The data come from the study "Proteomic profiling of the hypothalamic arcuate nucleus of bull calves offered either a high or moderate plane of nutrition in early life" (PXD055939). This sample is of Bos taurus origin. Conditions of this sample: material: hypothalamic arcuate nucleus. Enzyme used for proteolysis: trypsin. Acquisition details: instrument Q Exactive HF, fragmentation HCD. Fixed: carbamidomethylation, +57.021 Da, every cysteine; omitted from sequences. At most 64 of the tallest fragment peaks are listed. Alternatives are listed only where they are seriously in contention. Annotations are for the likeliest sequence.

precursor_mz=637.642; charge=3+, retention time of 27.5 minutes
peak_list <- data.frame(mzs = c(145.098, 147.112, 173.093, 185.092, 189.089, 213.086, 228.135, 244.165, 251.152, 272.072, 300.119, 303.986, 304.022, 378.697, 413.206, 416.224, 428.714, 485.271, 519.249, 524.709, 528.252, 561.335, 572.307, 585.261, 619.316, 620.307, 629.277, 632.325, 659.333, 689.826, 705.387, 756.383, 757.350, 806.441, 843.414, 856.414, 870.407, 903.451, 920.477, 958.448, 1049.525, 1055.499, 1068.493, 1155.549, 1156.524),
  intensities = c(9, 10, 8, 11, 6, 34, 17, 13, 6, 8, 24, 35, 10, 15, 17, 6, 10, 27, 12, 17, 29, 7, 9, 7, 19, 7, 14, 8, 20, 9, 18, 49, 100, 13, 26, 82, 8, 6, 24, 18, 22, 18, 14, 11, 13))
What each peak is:
147.112  y1
244.165  y2
485.271  y5
572.307  y6
659.333  y7
756.383  y8
378.697  y8^2+
843.414  y9
958.448  y10
1055.499  y11
528.252  y11^2+
173.093  b2
416.224  b4
757.350  b7
856.414  b8
428.714  b8^2+
1068.493  b10
413.206  y9-H2O^2+
519.249  y11-H2O^2+
145.098  a2
185.092  int(SP)
213.086  int(PD)
300.119  int(PDS)
Peptide: TASRPEDVPDSPSSPGSPK
Confidence: 99%
Share of listed intensity explained: 66% | Cleavages seen: 12 of 18 | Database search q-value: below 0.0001 | Measured neutral mass: 1909.904 Da | Order taken from the database: T1-A2, S3-R4, P5-D7, P15-S17